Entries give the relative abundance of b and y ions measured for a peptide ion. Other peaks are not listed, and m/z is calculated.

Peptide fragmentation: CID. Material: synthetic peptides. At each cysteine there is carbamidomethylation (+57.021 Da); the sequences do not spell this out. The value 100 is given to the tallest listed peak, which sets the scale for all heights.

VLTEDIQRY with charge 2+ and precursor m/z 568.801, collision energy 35
182.081	2	y1
213.160	25	b2
314.207	9	b3
338.182	28	y2
443.250	5	b4
462.725	39	y7²⁺
466.241	26	y3
478.264	66	b8²⁺
519.267	6	y8²⁺
558.277	7	b5
579.325	14	y4
671.361	12	b6
694.352	25	y5
799.420	12	b7
823.394	22	y6
924.442	100	y7
955.521	11	b8
1037.526	2	y8

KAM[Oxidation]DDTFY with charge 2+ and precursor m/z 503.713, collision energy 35
182.081	35	y1
329.150	9	y2
347.175	3	b3
413.176	3	b7²⁺
430.197	1	y3
462.202	1	b4
577.229	2	b5
660.251	4	y5
678.276	11	b6
807.287	3	y6
825.345	100	b7

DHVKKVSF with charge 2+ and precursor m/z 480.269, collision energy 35
166.086	5	y1
240.632	1	b4²⁺
253.118	43	y2
352.162	18	b3
397.730	18	b7²⁺
422.756	100	y7²⁺
480.257	2	b4
480.282	1	y4
608.377	25	y5
707.445	38	y6
794.452	3	b7

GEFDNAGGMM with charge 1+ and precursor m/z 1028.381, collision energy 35
338.120	2	y3
449.167	2	b4
466.179	4	y5
563.210	7	b5
580.222	16	y6
634.247	30	b6
691.268	9	b7
695.249	11	y7
748.290	25	b8
842.317	30	y8
879.330	100	b9

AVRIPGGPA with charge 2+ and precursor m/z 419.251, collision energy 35
171.113	10	b2
187.108	53	y2
244.129	11	y3
301.151	3	y4
326.200	5	b7²⁺
327.214	17	b3
374.727	82	b8²⁺
383.732	9	y8²⁺
398.203	100	y5
440.298	100	b4
511.287	13	y6
537.351	4	b5
594.372	17	b6
651.394	96	b7
667.389	52	y7

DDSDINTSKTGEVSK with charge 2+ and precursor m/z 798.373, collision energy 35
231.061	1	b2
234.145	5	y2
318.093	5	b3
333.213	11	y3
433.120	22	b4
462.256	2	y4
468.753	2	y9²⁺
519.277	13	y5
525.775	12	y10²⁺
546.204	11	b5
582.317	96	y11²⁺
620.325	31	y6
639.830	11	y12²⁺
660.247	4	b6
681.805	2	b13²⁺
683.346	100	y13²⁺
725.321	2	b14²⁺
740.860	55	y14²⁺
748.420	17	y7
761.295	9	b7
835.452	40	y8
848.327	5	b8
936.500	37	y9
976.422	2	b9
1050.543	61	y10
1077.469	6	b10
1134.491	2	b11
1163.627	13	y11
1263.534	13	b12
1278.654	2	y12
1362.602	9	b13
1365.686	1	y13
1449.634	4	b14

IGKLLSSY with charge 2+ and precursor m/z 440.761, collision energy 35
171.113	10	b2
182.081	65	y1
269.113	37	y2
299.208	9	b3
350.224	4	b7²⁺
355.708	2	y6²⁺
356.145	52	y3
384.219	1	y7²⁺
412.292	16	b4
469.229	6	y4
525.376	100	b5
582.313	8	y5
612.408	31	b6
699.440	59	b7
710.408	26	y6
767.430	78	y7